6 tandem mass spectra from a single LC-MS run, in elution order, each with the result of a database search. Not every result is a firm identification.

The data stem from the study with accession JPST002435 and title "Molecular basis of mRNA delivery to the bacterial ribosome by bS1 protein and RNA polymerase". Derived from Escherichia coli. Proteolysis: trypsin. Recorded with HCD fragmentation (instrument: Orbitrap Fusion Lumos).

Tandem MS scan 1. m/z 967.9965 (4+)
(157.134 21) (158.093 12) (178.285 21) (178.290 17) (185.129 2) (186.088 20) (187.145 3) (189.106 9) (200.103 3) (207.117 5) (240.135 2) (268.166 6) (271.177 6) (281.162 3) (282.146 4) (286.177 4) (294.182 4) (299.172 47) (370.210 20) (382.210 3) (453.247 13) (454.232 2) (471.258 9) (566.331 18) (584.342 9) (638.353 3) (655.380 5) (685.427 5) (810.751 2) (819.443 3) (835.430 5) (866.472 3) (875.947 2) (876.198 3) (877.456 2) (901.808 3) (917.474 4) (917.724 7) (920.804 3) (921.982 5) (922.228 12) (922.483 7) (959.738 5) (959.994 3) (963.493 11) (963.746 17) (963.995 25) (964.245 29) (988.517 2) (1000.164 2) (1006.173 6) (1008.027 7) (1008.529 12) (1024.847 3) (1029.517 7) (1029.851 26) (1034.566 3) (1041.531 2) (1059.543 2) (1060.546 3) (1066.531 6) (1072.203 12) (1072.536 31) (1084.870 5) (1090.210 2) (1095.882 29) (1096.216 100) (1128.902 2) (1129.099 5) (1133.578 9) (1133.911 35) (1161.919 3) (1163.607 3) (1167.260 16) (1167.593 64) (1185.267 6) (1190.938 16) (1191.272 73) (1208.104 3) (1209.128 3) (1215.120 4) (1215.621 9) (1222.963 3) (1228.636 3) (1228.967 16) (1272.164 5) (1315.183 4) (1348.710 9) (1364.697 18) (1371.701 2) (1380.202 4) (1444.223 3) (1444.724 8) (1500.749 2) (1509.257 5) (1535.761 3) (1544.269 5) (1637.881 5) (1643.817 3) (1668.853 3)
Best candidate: no reliable match

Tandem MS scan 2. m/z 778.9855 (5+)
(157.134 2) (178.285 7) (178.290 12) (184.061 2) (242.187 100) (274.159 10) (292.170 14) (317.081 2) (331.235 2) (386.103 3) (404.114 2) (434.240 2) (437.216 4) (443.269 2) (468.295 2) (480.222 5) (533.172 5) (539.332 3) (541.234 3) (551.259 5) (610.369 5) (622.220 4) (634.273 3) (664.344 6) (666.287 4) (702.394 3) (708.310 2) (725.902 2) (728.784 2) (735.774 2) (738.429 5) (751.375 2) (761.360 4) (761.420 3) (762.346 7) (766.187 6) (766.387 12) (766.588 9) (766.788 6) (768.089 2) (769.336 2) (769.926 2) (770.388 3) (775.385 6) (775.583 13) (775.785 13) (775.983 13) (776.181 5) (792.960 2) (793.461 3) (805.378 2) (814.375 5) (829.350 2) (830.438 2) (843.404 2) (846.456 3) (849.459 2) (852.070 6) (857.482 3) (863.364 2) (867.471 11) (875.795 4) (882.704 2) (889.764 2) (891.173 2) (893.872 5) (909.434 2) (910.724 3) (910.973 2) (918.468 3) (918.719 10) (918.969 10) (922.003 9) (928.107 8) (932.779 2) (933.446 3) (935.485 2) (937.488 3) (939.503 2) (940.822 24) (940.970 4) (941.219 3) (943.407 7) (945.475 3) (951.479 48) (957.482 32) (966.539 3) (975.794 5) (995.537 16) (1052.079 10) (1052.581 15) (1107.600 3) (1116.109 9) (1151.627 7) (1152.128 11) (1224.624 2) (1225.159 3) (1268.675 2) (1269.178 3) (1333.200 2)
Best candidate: M[Oxidation]SMGHEVVGHWFNEEVKENLALLDE[Methyl]VEQAAHALK
Certainty: 0.40
Next best: MSM[Oxidation]GHEVVGHWFNEEVKENLALLDE[Methyl]VEQAAHALK 0.30; M[Oxidation]SMGHEVVGHWFNEEVKENLALLD[Methyl]EVEQAAHALK 0.15
Interpreted peaks, taking the likeliest candidate: 242.187 y2-H2O, 775.583 precursor-NH3 5+, 775.983 precursor-NH3 5+ 2nd isotope, 775.785 precursor-NH3 5+ isotope, 766.387 precursor-CH4SO 5+ isotope, 867.471 y8, 766.588 precursor-CH4SO 5+ 2nd isotope, 928.107 b24 3+, 943.407 b16 2+, 766.187 precursor-CH4SO 5+, 766.788 precursor-CH4SO 5+ 3rd isotope, 775.385 precursor-H2O 5+, 852.070 b22 3+, 893.872 b15 2+, 776.181 precursor-NH3 5+ 3rd isotope, 738.429 y7, 610.369 y6, 975.794 b25 3+, 814.375 b21 3+, 541.234 b10 2+, 702.394 y19 3+, 966.539 y9, 539.332 y5, 937.488 y24 3+, 761.420 y14 2+, 634.273 b11 2+, 468.295 y4, 889.764 b23 3+, 1224.624 y11, 939.503 y17 2+, 849.459 y8-H2O, 331.235 y3, 829.350 b14 2+, 434.240 y8 2+, 725.902 y13 2+

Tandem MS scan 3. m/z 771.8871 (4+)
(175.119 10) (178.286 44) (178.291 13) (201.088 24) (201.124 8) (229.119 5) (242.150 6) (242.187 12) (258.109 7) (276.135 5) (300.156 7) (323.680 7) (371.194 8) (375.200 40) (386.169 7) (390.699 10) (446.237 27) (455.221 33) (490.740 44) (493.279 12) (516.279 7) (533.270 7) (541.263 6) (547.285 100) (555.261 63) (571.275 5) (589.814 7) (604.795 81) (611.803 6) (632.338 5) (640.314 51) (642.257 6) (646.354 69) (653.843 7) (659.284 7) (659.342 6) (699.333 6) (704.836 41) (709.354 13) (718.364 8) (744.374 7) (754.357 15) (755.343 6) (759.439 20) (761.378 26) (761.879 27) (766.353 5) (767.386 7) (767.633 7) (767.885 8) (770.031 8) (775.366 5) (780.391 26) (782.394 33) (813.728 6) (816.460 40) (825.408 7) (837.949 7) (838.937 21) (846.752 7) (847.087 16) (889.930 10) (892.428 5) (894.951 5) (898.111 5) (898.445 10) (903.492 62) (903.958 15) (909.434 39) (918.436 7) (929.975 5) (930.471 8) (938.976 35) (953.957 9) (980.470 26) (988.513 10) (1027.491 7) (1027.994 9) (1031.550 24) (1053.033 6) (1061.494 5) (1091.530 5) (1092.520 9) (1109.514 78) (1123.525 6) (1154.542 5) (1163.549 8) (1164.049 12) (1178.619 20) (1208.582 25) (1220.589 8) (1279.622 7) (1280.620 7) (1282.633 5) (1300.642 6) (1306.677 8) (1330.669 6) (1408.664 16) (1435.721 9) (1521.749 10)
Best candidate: HEIISEAEAEVAEIQEQFQSGLVTAGE[Methyl]R
Certainty: 0.85
Next best: none
Chemical formula: C132H210N36O49; Precursor mass error: +4.7 ppm; Cleavages seen: 22 of 27; Order taken from the database: H1-I4, S5-E6, G26-E27
Interpreted peaks: 547.285 y5, 604.795 b11 2+, 1109.514 b10, 646.354 y6, 555.261 b10 2+, 903.492 y9, 640.314 b12 2+, 490.740 b9 2+, 704.836 b13 2+, 816.460 y8, 375.200 y3, 909.434 b8, 938.976 y17 2+, 782.394 y14 2+, 455.221 b8 2+, 761.879 b14 2+ isotope, 446.237 y4, 780.391 b7, 980.470 b9, 761.378 b14 2+, 1208.582 b11, 1031.550 y10, 201.088 int. EA, 838.937 y15 2+, 759.439 y7, 1178.619 y11, 1408.664 b13, 709.354 b6, 1164.049 b21 2+ isotope, 493.279 b4, 889.930 b16 2+, 175.119 y1, 988.513 y18 2+, 1521.749 b14, 390.699 b7 2+, 1027.994 b18 2+ isotope, 1435.721 y13, 953.957 b17 2+, 371.194 int. EIQ, 718.364 y13 2+, 1306.677 y12, 767.885 precursor-NH3 4+ isotope, 930.471 y17-NH3 2+, 1163.549 b21 2+, 201.124 int. IS, 516.279 y10 2+, 258.109 int. QE, 653.843 y12 2+, 1280.620 b12 isotope, 300.156 int. AEV, 825.408 b15 2+, 323.680 y6 2+, 767.633 precursor-NH3 4+, 589.814 y11 2+, 767.386 precursor-H2O 4+, 386.169 int. QEQ, 1027.491 b18 2+, 1279.622 b12, 242.150 int. IQ, 1053.033 y19 2+, 929.975 y17-H2O 2+, 276.135 int. QF, 229.119 int. EV, 1154.542 b21-H2O 2+, 894.951 y16-NH3 2+, 1091.530 b19 2+

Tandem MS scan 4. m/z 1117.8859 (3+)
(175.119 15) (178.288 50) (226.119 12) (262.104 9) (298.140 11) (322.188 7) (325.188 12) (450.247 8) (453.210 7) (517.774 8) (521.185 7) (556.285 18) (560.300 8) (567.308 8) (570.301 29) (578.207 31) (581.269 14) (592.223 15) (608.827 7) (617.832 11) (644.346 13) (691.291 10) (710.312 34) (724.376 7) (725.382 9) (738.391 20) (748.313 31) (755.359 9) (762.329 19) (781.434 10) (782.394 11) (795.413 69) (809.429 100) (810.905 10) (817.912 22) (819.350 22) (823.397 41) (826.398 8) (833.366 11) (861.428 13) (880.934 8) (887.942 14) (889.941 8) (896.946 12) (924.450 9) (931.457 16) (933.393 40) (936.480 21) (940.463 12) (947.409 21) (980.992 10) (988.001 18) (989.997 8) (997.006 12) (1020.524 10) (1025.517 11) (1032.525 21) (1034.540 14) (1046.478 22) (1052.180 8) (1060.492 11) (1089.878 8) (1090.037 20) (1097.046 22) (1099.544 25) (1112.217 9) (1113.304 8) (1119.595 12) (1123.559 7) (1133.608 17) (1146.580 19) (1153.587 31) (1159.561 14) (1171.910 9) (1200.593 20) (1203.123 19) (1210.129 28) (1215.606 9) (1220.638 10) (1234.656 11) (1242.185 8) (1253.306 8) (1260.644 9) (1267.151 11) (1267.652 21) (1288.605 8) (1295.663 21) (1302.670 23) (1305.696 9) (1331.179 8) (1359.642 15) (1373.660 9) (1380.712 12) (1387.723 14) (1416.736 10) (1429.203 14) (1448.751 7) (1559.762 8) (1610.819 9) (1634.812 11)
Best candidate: RAAGE[Methyl]APAAPQVTAE[Methyl]DASASLAELLNAGLGGSDNE
Certainty: 0.55
Next best: R[Methyl]AAGEAPAAPQVTAE[Methyl]DASASLAELLNAGLGGSDNE 0.25
Interpreted peaks, taking the likeliest candidate: 809.429 b9, 933.393 y10, 1153.587 b24 2+, 578.207 y6, 748.313 y8, 570.301 b6, 1210.129 b25 2+, 1302.670 b27 2+, 1046.478 y11, 817.912 b17 2+, 1097.046 b23 2+, 819.350 y9, 1032.525 b22 2+, 1267.652 b26 2+ isotope, 738.391 b8, 988.001 b21-H2O 2+, 1133.608 b12, 931.457 b20-H2O 2+, 1359.642 y14, 1387.723 b29 2+, 887.942 b19-H2O 2+, 1159.561 y12, 1034.540 b11, 644.346 b14-H2O 2+, 861.428 b18 2+, 226.119 int. PQ, 896.946 b19 2+, 997.006 b21 2+, 325.188 int. PQV, 940.463 b20 2+, 1267.151 b26 2+, 1234.656 b13, 617.832 b13 2+, 782.394 b16 2+, 1634.812 b17, 691.291 y7, 781.434 a9, 262.104 y2, 1112.217 precursor-NH3 3+, 1305.696 b14, 567.308 b12 2+, 517.774 b11 2+, 1559.762 y16, 1331.179 b28 2+, 1288.605 y13, 1448.751 b15, 521.185 y5, 608.827 b13-H2O 2+

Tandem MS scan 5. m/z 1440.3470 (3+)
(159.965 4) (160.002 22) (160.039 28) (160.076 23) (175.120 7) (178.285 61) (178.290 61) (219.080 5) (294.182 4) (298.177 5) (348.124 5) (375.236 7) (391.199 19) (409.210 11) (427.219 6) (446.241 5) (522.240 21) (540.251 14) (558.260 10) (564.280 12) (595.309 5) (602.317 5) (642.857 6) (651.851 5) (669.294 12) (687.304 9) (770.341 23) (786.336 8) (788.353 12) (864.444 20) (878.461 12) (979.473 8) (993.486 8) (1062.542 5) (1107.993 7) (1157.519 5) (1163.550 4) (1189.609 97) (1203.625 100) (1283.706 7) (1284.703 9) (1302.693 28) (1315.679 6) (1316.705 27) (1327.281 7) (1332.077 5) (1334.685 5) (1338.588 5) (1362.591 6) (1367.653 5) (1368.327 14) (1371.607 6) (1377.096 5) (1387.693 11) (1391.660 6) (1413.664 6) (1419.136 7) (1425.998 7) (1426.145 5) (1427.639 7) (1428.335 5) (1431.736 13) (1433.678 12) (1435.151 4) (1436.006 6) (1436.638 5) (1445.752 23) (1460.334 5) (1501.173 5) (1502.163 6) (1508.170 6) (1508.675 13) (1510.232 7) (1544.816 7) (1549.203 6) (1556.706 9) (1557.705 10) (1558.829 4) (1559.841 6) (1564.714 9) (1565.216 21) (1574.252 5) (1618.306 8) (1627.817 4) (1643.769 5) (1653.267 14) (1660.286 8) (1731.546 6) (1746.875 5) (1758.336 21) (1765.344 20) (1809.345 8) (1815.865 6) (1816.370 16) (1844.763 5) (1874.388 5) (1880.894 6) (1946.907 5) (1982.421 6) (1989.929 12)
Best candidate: EPISMETP[Oxidation]IGDDEDSHLGDFIEDTTLE[Methyl]LPLDSATTESLR
Certainty: 0.40
Next best: none
Interpreted peaks: 1189.609 y11, 1302.693 y12, 770.341 b7-H2O, 1445.752 y13, 864.444 y8, 540.251 b5-H2O, 1653.267 y30 2+, 788.353 b7, 669.294 b6-H2O, 409.210 b4-H2O, 1387.693 y25 2+, 558.260 b5, 1556.706 b28-H2O 2+, 687.304 b6, 979.473 y9, 1327.281 y36 3+, 175.120 y1, 375.236 y3, 427.219 b4, 1559.841 y14 isotope, 1946.907 y35 2+, 348.124 int. SME, 298.177 int. PIS, 595.309 y11 2+, 651.851 y12 2+, 1558.829 y14

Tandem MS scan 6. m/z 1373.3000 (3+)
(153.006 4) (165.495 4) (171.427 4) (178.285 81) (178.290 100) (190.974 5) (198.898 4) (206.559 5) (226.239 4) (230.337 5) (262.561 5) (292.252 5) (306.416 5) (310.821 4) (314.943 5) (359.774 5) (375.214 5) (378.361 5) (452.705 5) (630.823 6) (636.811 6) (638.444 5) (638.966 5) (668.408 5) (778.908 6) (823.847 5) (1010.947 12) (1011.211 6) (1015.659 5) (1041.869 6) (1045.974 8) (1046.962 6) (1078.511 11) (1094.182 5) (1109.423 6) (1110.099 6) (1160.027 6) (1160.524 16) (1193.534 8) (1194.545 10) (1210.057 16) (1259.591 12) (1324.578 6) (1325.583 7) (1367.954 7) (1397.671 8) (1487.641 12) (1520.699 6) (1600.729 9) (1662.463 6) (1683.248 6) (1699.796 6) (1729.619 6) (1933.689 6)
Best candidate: TYLN[Deamidated]GDHVTHPDFMLYDALDVVLYMDPMC[Carbamidomethyl]LDAFPK
Certainty: 0.45
Next best: none
Interpreted peaks: 1210.057 b21 2+, 1160.524 b20 2+, 1259.591 b22 2+, 1010.947 b17 2+, 1487.641 y12, 1078.511 y9, 1194.545 y10 isotope, 1600.729 y13, 1193.534 y10, 1397.671 b24 2+, 1325.583 y11 isotope, 1699.796 y14, 1520.699 b26 2+, 1324.578 y11